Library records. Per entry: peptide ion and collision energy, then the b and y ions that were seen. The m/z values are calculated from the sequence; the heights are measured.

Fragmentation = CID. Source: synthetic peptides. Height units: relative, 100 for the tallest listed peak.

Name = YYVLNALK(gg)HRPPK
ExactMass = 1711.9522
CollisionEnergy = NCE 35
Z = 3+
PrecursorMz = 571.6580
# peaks
	693.920 -- 100 <y11^2+>
	644.386 -- 30 <y10^2+>
	327.134 -- 18 <b2>
	775.452 -- 17 <y12^2+>
	587.844 -- 13 <y9^2+>
	426.202 -- 4 <b3>
	530.822 -- 3 <y8^2+>
	341.218 -- 2 <y3>
	495.304 -- 2 <y7^2+>
	539.286 -- 2 <b4>
	686.878 -- 2 <b10^2+>
	438.762 -- 1 <y6^2+>
	497.319 -- 1 <y4>
	540.298 -- 1 <b8^2+>
	634.378 -- 1 <y5>
	735.404 -- 1 <b11^2+>
	783.931 -- 1 <b12^2+>
//

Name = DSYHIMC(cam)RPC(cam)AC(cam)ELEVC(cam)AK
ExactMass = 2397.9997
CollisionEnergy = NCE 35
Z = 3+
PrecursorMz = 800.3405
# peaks
	892.374 -- 100 <y14^2+>
	948.917 -- 78 <y15^2+>
	1017.446 -- 23 <y16^2+>
	961.886 -- 22 <b15^2+>
	826.854 -- 21 <y13^2+>
	616.273 -- 18 <b5>
	503.188 -- 17 <b4>
	747.313 -- 12 <b6>
	840.823 -- 9 <b13^2+>
	1011.420 -- 9 <b16^2+>
	897.365 -- 7 <b14^2+>
	477.249 -- 6 <y4>
	719.376 -- 5 <y6>
	1091.436 -- 5 <b17^2+>
	1126.954 -- 5 <b18^2+>
	378.181 -- 3 <y3>
	776.302 -- 3 <b12^2+>
	1008.449 -- 3 <y8>
	1098.978 -- 3 <y17^2+>
	532.226 -- 2 <b8^2+>
	606.292 -- 2 <y5>
	668.788 -- 2 <y11^2+>
	696.286 -- 2 <b11^2+>
	848.418 -- 2 <y7>
	907.344 -- 2 <b7>
	1079.486 -- 2 <y9>
	1336.569 -- 2 <y11>
	1063.445 -- 1 <b8>
//

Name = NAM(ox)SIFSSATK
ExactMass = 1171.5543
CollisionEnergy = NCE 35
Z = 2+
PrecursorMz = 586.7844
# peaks
	640.330 -- 100 <y6>
	840.446 -- 68 <y8>
	987.482 -- 44 <y9>
	494.244 -- 34 <y9^2+>
	493.262 -- 26 <y5>
	753.414 -- 20 <y7>
	333.123 -- 15 <b3>
	533.239 -- 15 <b5>
	529.763 -- 14 <y10^2+>
	406.230 -- 13 <y4>
	680.307 -- 8 <b6>
	420.155 -- 6 <b4>
	925.408 -- 6 <b9>
	186.087 -- 5 <b2>
	248.160 -- 4 <y2>
	319.198 -- 4 <y3>
	767.339 -- 4 <b7>
	1026.456 -- 4 <b10>
	854.371 -- 2 <b8>
//

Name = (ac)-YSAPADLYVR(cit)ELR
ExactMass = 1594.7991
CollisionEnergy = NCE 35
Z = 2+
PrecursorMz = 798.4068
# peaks
	1232.663 -- 100 <y10>
	616.835 -- 83 <y10^2+>
	923.415 -- 44 <b8>
	574.331 -- 37 <y4>
	652.354 -- 35 <y11^2+>
	1022.483 -- 34 <b9>
	836.462 -- 33 <y6>
	695.870 -- 30 <y12^2+>
	417.246 -- 27 <y3>
	760.351 -- 27 <b7>
	1421.695 -- 21 <b12>
	647.267 -- 17 <b6>
	364.150 -- 15 <b3>
	1064.573 -- 15 <y8>
	949.547 -- 14 <y7>
	673.399 -- 11 <y5>
	1308.611 -- 10 <b11>
	654.809 -- 9 <b11^2+>
	1135.611 -- 6 <y9>
	288.203 -- 5 <y2>
	461.203 -- 5 <b4>
	532.240 -- 4 <b5>
	711.351 -- 4 <b12^2+>
	568.309 -- 3 <y9^2+>
	1390.733 -- 3 <y12>
	475.277 -- 2 <y7^2+>
	532.790 -- 2 <y8^2+>
	590.288 -- 2 <b10^2+>
	1303.700 -- 2 <y11>
	418.735 -- 1 <y6^2+>
//

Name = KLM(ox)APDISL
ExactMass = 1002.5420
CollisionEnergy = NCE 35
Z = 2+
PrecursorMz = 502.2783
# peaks
	785.423 -- 100 <b7>
	436.731 -- 71 <b8^2+>
	872.455 -- 51 <b8>
	219.134 -- 48 <y2>
	615.335 -- 21 <y6>
	389.222 -- 20 <b3>
	460.259 -- 19 <b4>
	544.298 -- 18 <y5>
	672.339 -- 7 <b6>
	393.215 -- 4 <b7^2+>
	332.218 -- 3 <y3>
	762.370 -- 2 <y7>
	557.312 -- 1 <b5>
//

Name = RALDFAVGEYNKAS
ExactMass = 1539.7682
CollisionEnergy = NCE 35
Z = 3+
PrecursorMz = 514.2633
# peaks
	718.370 -- 100 <b13^2+>
	682.852 -- 27 <b12^2+>
	415.730 -- 22 <b8^2+>
	674.362 -- 22 <b6>
	341.230 -- 16 <b3>
	387.219 -- 14 <b7^2+>
	773.430 -- 11 <b7>
	480.251 -- 10 <b9^2+>
	768.352 -- 10 <y7>
	582.288 -- 8 <y5>
	384.680 -- 7 <y7^2+>
	456.257 -- 7 <b4>
	337.685 -- 6 <b6^2+>
	603.325 -- 6 <b5>
	434.214 -- 5 <y8^2+>
	561.783 -- 5 <b10^2+>
	600.780 -- 5 <y11^2+>
	419.225 -- 4 <y4>
	711.331 -- 3 <y6>
	469.733 -- 2 <y9^2+>
	543.267 -- 2 <y10^2+>
	830.452 -- 2 <b8>
	356.169 -- 1 <y6^2+>
	618.804 -- 1 <b11^2+>
	959.495 -- 1 <b9>
//